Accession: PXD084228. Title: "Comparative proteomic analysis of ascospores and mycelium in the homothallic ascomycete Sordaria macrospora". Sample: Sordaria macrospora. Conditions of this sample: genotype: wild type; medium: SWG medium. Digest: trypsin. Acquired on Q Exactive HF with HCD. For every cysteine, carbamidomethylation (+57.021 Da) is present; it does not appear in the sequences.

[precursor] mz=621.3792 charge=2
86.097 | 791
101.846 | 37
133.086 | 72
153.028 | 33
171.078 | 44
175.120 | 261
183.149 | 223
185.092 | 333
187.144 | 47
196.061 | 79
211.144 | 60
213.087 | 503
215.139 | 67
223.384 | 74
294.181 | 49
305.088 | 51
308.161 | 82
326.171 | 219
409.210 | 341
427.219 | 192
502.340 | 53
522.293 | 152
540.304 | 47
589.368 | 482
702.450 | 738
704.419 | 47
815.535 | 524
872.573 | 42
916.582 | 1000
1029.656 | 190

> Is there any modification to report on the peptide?
Negative.

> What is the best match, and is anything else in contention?
DPITLLSTILR 99%

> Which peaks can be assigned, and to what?
imm L/I 86.097
y1 175.120
int PI-CO 183.149
a2 185.092
int IT-CO 187.144
int PI 211.144
b2 213.087
int IT 215.139
b3-H2O 308.161
b3 326.171
b4-H2O 409.210
b4 427.219
y4 502.340
b5-H2O 522.293
b5 540.304
y5 589.368
y6 702.450
y7 815.535
y8 916.582

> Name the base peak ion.
That peak, m/z 916.582, is y8: the last 8 residues (TLLSTILR), charge 1+.

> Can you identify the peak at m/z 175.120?
That peak, m/z 175.120, is y1: the last residue (R), charge 1+.

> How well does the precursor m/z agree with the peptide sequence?
Theory gives m/z 621.3768; the error is then +3.8 ppm.